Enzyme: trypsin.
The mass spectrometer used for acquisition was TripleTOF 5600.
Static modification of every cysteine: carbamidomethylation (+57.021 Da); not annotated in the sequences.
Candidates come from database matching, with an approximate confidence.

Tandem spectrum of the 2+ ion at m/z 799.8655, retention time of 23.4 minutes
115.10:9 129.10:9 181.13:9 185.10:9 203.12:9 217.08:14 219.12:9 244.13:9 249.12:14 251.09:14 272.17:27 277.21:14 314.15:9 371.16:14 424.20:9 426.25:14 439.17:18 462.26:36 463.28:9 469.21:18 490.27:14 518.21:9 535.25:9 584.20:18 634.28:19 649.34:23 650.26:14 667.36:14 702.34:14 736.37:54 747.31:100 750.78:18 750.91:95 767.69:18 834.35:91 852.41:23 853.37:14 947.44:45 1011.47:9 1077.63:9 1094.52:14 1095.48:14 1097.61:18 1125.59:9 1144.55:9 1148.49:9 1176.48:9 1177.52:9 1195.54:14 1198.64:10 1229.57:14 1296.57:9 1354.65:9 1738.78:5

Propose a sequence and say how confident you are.
AGSSTTFLSPPNS[Phospho]PR (confidence 99%)

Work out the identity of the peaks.
* 272.17 = y2
* 439.17 = y3
* 650.26 = y5
* 747.31 = y6
* 834.35 = y7
* 947.44 = y8
* 1094.52 = y9
* 1195.54 = y10
* 852.41 = b9
* 649.34 = y6-H3PO4
* 736.37 = y7-H3PO4
* 1177.52 = y10-H2O
* 1198.64 = y11-H3PO4
* 634.28 = b7-H2O
* 1229.57 = b13-H3PO4
* 249.12 = internal-TF

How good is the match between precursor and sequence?
Since the calculated m/z is 799.8642, the error works out to +1.7 ppm.